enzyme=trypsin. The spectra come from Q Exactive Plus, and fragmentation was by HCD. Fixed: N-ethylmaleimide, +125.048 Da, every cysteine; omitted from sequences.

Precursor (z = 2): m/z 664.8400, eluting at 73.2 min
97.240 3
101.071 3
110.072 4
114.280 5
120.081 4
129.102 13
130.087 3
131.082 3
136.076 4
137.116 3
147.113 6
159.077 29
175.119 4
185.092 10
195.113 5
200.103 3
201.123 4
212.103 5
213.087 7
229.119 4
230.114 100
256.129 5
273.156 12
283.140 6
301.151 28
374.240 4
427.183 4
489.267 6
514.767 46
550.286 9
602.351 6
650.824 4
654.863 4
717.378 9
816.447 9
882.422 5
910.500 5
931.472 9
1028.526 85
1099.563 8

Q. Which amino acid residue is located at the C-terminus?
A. Lysine, symbol K.

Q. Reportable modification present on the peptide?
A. Yes - deamidation on N10.

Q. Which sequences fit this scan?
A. TGAAPDVDIN(+0.98)NIK
How sure: fairly high

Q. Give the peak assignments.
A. y1-H2O at 129.102 | y1-NH3 at 130.087 | a2 at 131.082 | y1 at 147.113 | b2 at 159.077 | internal PD-CO at 185.092 | internal GAA at 200.103 | internal DI-CO at 201.123 | b3-H2O at 212.103 | internal PD at 213.087 | internal DI at 229.119 | b3 at 230.114 | a4 at 273.156 | b4-H2O at 283.140 | b4 at 301.151 | y3 at 374.240 | internal PDVD at 427.183 | y4 at 489.267 | y9++ at 514.767 | y10++ at 550.286 | y5 at 602.351 | y6 at 717.378 | y7 at 816.447 | y8 at 931.472 | y9 at 1028.526 | y10 at 1099.563